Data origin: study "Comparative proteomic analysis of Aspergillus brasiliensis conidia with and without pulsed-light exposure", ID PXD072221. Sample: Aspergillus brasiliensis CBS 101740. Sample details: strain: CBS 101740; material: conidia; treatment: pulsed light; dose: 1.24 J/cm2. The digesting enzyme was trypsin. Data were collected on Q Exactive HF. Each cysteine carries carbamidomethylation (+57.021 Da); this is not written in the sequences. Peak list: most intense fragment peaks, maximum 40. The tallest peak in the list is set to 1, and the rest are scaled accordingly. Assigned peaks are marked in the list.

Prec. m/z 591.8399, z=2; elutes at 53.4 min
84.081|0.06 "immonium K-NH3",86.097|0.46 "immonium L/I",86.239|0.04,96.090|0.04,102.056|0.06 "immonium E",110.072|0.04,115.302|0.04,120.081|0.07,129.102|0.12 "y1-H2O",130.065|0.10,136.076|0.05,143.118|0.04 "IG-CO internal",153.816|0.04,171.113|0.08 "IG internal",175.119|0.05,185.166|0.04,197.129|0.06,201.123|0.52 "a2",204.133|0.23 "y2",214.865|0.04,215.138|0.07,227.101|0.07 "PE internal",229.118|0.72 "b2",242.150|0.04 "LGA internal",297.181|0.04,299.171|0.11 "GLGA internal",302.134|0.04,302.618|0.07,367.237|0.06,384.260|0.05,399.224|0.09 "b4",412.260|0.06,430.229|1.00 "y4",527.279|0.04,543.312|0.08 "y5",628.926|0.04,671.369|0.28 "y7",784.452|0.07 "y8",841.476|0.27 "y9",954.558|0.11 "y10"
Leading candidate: VEIGLGAIPEGK
Chance of being right: 0.99
Modifications: none
Elemental formula: C53H91N13O17
Protein match: Cytochrome b-c1 complex subunit Rieske, mitochondrial (ASPBRDRAFT_114846, A0A1L9UZM5)
Location: 116-127
Order not shown by the fragments: V1-E2, G6-A7, P9-E10, G11-K12